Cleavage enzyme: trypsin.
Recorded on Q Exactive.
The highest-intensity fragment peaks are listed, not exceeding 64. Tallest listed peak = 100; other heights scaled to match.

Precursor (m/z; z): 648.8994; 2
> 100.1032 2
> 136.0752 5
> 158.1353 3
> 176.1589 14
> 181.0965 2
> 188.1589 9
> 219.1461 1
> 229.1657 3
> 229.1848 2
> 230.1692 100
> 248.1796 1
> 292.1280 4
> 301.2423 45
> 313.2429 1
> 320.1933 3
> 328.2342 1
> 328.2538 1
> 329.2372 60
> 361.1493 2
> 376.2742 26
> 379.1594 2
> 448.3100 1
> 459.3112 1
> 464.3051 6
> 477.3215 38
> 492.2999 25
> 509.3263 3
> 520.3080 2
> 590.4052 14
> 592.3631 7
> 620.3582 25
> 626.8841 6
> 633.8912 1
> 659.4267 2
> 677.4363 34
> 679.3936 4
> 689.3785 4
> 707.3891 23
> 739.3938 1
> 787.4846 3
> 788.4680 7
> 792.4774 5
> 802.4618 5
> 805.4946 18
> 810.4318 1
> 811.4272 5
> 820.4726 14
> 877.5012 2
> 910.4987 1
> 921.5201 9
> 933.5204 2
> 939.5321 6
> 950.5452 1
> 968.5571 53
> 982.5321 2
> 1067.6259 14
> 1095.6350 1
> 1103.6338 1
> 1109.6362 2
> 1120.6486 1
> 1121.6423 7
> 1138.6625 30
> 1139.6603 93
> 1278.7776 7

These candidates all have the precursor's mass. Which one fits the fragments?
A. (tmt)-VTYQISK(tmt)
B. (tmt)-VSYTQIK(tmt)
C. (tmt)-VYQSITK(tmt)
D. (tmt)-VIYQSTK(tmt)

C

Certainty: 99%
Labelled peaks: [(136.0752, "Imm-Y"), (230.1692, "whole tag"), (292.1280, "internal YQ"), (301.2423, "a1"), (329.2372, "b1"), (361.1493, "internal YQS-H2O"), (376.2742, "y1"), (379.1594, "internal YQS"), (459.3112, "y2-H2O"), (464.3051, "a2"), (477.3215, "y2"), (492.2999, "b2"), (590.4052, "y3"), (592.3631, "a3"), (620.3582, "b3"), (659.4267, "y4-H2O"), (677.4363, "y4"), (679.3936, "a4"), (689.3785, "b4-H2O"), (707.3891, "b4"), (787.4846, "y5-H2O"), (788.4680, "y5-NH3"), (792.4774, "a5"), (802.4618, "b5-H2O"), (805.4946, "y5"), (820.4726, "b5"), (921.5201, "b6"), (950.5452, "y6-H2O"), (968.5571, "y6")]